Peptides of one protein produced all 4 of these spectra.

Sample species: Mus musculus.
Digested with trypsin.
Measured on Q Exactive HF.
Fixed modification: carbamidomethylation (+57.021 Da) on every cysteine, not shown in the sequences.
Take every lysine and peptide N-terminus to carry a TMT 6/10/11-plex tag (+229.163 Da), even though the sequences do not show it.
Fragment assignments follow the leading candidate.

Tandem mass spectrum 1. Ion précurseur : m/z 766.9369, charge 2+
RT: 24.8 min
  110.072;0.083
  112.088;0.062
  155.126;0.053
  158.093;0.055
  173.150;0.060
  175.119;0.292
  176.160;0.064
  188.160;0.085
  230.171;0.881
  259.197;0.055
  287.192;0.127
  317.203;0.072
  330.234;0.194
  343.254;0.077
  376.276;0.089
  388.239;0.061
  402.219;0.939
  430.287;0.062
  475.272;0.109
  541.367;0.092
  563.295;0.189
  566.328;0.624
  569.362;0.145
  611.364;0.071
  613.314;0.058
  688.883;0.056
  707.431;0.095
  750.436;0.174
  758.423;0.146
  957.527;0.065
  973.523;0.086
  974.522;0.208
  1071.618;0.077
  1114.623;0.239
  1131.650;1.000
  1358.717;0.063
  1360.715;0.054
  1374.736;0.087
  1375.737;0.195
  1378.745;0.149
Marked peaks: [(175.119, "y1 +R"), (563.295, "y5"), (1131.650, "y8 +PNK"), (566.328, "y8(2+)"), (287.192, "b1 +G"), (402.219, "b2 +D"), (613.314, "b4 +PN"), (158.093, "y1-17"), (1114.623, "y8-17"), (259.197, "a1"), (758.423, "precursor-17(2+)"), (569.362, "int(PNK)"), (112.088, "Imm-R-17"), (230.171, "tag ion")]
Peptide call: GDPNKPSGFR
Match confidence: firm

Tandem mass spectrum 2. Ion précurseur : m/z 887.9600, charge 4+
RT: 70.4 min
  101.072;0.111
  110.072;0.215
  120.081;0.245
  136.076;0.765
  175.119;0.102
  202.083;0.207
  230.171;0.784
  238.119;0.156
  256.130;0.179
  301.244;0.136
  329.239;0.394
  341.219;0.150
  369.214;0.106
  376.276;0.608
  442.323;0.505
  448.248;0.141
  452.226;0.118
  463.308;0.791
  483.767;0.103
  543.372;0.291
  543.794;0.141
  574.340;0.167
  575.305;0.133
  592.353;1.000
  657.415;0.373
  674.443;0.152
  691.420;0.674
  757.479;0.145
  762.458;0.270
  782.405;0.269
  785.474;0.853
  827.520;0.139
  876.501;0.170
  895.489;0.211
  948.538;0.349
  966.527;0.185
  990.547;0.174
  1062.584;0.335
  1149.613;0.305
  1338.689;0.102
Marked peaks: [(376.276, "y1 +K"), (463.308, "y2 +S"), (592.353, "y3 +E"), (691.420, "y4 +V"), (762.458, "y5 +A"), (876.501, "y6 +N"), (990.547, "y7 +N"), (1338.689, "y10 +SNF"), (329.239, "b1 +V"), (442.323, "b2 +I"), (543.372, "b3 +T"), (657.415, "b4 +N"), (785.474, "b5 +Q"), (948.538, "b6 +Y"), (1062.584, "b7 +N"), (1149.613, "b8 +S"), (574.340, "y3-18"), (301.244, "a1"), (757.479, "a5"), (202.083, "int(NS)"), (238.119, "int(PTG-18)"), (256.130, "int(PTG)"), (369.214, "int(PTGL)"), (101.072, "Imm-Q"), (120.081, "Imm-F"), (136.076, "Imm-Y"), (230.171, "tag ion")]
Peptide call: VITNQYNSPTGLYSSENISNFNNAVESK
Match confidence: firm

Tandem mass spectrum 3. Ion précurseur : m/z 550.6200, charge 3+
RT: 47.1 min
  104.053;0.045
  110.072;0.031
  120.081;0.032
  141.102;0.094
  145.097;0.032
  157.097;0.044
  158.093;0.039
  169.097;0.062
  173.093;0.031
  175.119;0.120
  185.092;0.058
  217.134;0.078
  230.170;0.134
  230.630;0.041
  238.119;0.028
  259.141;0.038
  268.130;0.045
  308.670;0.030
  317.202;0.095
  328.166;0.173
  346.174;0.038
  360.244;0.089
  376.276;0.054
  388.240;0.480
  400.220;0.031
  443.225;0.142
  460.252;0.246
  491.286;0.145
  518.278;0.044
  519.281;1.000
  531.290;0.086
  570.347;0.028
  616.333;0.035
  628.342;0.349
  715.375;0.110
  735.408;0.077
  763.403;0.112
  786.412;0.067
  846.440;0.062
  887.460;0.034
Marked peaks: [(175.119, "y1 +R"), (460.252, "y4 +PST"), (230.630, "y4(2+)"), (531.290, "y5 +A"), (628.342, "y6 +P"), (715.375, "y7 +S"), (786.412, "y8 +A"), (887.460, "y9 +T"), (317.202, "b1 +S"), (388.240, "b2 +A"), (519.281, "b3 +M"), (616.333, "b4 +P"), (763.403, "b5 +F"), (158.093, "y1-17"), (259.141, "y2-17"), (346.174, "y3-17"), (443.225, "y4-17"), (846.440, "b6-18"), (360.244, "a2"), (491.286, "a3"), (735.408, "a5"), (141.102, "int(PA-28)"), (145.097, "int(TA-28)"), (157.097, "int(SP-28)"), (169.097, "int(PA)"), (173.093, "int(TA)"), (185.092, "int(SP)"), (104.053, "Imm-M"), (120.081, "Imm-F"), (230.170, "tag ion")]
Peptide call: SAMPFTASPAPSTR
Match confidence: good

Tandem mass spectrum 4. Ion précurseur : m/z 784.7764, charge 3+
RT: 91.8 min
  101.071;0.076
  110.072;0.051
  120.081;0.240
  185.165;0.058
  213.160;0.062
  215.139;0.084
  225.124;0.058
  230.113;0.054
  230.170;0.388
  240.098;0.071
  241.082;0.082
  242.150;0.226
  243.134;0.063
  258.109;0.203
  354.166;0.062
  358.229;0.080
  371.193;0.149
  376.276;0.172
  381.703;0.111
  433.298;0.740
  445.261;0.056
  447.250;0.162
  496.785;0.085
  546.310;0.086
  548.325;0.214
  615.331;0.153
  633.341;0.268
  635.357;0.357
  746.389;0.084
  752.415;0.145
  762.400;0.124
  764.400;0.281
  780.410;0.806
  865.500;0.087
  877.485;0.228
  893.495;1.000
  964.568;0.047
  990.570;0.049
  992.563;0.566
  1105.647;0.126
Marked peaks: [(376.276, "y1 +K"), (433.298, "y2 +G"), (548.325, "y3 +D"), (635.357, "y4 +S"), (764.400, "y5 +E"), (877.485, "y6 +L"), (990.570, "y7 +I"), (358.229, "b1 +Q"), (445.261, "b2 +S"), (546.310, "b3 +T"), (633.341, "b4 +S"), (780.410, "b5 +F"), (893.495, "b6 +L"), (992.563, "b7 +V"), (1105.647, "b8 +L"), (746.389, "y5-18"), (615.331, "b4-18"), (762.400, "b5-18"), (752.415, "a5"), (865.500, "a6"), (964.568, "a7"), (185.165, "int(LV-28)"), (213.160, "int(LV)"), (215.139, "int(EI-28)"), (225.124, "int(EI-18)"), (230.113, "int(QE-28)"), (240.098, "int(QE-18)"), (242.150, "int(LQ)"), (243.134, "int(EI)"), (258.109, "int(QE)"), (371.193, "int(LQE)"), (101.071, "Imm-Q"), (120.081, "Imm-F"), (230.170, "tag ion")]
Peptide call: QSTSFLVLQEILESDGK
Match confidence: firm

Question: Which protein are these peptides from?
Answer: PDZ and LIM domain protein 1 (Pdlim1, O70400).

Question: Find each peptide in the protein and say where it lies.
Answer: SAMPFTASPAPSTR (123-136), VITNQYNSPTGLYSSENISNFNNAVESK (137-164), QSTSFLVLQEILESDGK (210-226), GDPNKPSGFR (227-236).

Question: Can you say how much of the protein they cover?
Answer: They account for 69 of the protein's 327 residues (21%).